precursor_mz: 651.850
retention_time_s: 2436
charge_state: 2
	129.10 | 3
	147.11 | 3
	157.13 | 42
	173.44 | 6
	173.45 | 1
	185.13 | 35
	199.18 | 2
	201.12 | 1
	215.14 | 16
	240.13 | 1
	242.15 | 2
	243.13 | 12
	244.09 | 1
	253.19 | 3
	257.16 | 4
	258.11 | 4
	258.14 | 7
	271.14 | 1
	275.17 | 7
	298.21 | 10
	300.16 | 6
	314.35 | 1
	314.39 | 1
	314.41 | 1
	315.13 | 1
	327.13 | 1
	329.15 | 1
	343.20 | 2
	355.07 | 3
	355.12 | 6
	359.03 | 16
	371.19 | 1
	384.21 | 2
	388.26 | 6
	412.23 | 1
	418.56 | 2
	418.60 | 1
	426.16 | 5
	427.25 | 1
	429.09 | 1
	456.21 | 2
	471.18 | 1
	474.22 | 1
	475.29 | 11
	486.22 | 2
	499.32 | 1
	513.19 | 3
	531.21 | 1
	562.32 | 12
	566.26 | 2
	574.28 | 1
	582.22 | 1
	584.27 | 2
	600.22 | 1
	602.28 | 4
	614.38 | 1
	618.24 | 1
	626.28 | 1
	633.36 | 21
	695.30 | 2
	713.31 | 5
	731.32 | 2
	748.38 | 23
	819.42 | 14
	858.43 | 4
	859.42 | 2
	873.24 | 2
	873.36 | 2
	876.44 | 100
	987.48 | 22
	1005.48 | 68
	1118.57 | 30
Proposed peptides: {"LALEENATSQKV": "90%"}
Modified residues: none | Chemical formula: C55H95N15O21 | Calculated mass: 1301.6827 Da | Backbone bonds with an ion: 5 of 11 | From protein: Rho guanine nucleotide exchange factor 40 (ARHGEF40, Q8TER5) | Position in protein: 842-853 | Taxon: Homo sapiens
Annotated peaks:
  876.44 y(8)
  1005.48 y(9)
  157.13 a(2)
  185.13 b(2)
  1118.57 y(10)
  987.48 y(9)-H2O
  633.36 y(6)
  215.14 int LE-CO
  562.32 y(5)
  243.13 int LE
  298.21 b(3)
  858.43 y(8)-H2O
  257.16 int QK
  859.42 y(8)-NH3
  486.22 int LEEN
  315.13 int ENA
  244.09 int EN
  427.25 b(4)
Looks chimeric with: AIIEGADASSLQK (2+), giving y(1) 147.11, y(2) 275.17, y(3) 388.26, y(4) 475.29, y(7) 748.38, y(8) 819.42

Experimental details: The sample was sourced from Homo sapiens. Cryomilled cells lysed in IGEPAL buffer; HLA-I complexes captured with W6/32 antibody, eluted with 10% acetic acid, RP-HPLC fractionated into 48 fractions concatenated to 10; nanoLC C18 Orbitrap Fusion DDA, HCD, no enzyme. Keep in mind that nobody digested this sample with a protease before measuring it. Acquired on Orbitrap Fusion.